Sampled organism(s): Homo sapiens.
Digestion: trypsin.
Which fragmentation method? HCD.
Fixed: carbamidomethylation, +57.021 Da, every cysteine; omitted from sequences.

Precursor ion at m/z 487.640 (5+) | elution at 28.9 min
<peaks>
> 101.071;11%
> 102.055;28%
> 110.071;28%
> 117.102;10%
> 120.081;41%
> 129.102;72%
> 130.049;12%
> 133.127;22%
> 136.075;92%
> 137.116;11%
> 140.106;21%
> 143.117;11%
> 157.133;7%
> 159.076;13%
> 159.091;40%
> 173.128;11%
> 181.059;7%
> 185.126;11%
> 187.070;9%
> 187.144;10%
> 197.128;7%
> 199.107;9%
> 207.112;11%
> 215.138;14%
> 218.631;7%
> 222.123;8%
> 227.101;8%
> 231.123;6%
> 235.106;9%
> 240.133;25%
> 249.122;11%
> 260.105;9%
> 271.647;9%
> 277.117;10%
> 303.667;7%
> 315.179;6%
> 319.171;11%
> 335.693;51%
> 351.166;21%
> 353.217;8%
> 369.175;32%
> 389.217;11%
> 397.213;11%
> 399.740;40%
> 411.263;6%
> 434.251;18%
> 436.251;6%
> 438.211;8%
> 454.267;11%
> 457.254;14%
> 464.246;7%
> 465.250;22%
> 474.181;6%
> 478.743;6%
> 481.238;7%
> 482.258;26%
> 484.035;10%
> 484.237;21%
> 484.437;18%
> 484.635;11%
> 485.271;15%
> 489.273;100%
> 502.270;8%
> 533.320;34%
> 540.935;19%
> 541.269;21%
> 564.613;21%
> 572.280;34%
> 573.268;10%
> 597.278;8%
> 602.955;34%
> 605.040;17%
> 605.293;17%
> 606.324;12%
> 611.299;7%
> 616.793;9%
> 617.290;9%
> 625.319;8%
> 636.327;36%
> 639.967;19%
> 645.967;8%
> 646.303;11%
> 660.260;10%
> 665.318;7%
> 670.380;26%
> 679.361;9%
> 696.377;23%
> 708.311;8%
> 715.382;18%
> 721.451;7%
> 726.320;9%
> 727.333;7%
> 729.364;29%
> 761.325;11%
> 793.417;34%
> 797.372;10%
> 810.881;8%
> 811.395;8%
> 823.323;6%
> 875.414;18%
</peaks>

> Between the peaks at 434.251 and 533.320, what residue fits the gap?
The spacing comes out at 99.069. That corresponds to valine (V), residue mass 99.068.

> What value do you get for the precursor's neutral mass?
Taking the proton mass 1.00728 off the m/z and then multiplying by 5 gives 2433.164 Da.

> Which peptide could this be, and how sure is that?
QKELEDAYWKDDDKHVMRK, secure

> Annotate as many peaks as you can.
434.251: y3
533.320: y4
670.380: y5
335.693: y5^2
399.740: y6^2
457.254: y7^2
572.280: y9^2
636.327: y10^2
729.364: y11^2
540.935: y12^3
564.613: y13^3
602.955: y14^3
645.967: y15^3
129.102: y1-18
240.133: b2-17
120.081: b2-18^2
369.175: b3-17
482.258: b4-17
611.299: b5-17
726.320: b6-17
573.268: b9-18^2
101.071: a1
484.035: parent-18^5
484.237: parent-17^5
159.076: int(DA-28)
187.070: int(DA)
207.112: int(AY-28)
235.106: int(AY)
315.179: int(WK)
474.181: int(KDDD)
102.055: E immonium
110.071: H immonium
136.075: Y immonium
159.091: W immonium
484.437: parent-17^5+i
484.635: parent-17^5+2i
541.269: y12^3+i
646.303: y15^3+i